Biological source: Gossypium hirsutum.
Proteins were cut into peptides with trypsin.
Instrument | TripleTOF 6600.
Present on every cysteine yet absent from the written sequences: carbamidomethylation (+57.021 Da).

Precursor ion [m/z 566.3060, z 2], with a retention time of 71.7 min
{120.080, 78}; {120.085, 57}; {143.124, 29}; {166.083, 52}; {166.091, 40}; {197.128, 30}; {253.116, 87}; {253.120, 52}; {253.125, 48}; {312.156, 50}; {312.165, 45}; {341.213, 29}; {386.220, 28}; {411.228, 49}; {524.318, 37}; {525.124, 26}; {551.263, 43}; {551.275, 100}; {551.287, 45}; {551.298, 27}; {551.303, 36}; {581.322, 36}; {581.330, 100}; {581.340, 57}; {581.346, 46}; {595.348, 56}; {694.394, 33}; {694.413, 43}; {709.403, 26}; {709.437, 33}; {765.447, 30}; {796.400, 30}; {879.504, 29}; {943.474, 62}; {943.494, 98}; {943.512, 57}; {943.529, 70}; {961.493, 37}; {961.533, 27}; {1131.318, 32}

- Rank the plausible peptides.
  GLPVDVLANSF 0.99

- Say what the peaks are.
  [(166.083, "y1"), (253.120, "y2"), (551.287, "y5"), (961.493, "y9"), (581.330, "b6"), (694.413, "b7"), (765.447, "b8"), (879.504, "b9"), (943.494, "y9-18"), (312.156, "PVD internal"), (595.348, "PVDVLA internal"), (120.080, "imm(F)")]

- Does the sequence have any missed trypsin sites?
  Zero missed sites.

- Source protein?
  Legumin B (LEGB, P09800), residues 478 to 488; number of other genes with the same peptide: 2.

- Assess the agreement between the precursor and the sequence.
  Taking 566.3059 as the calculated m/z, the error equals +0.2 ppm.

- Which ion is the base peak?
  m/z 581.330 is due to b6, that is, the first 6 residues (GLPVDV), charge 1+.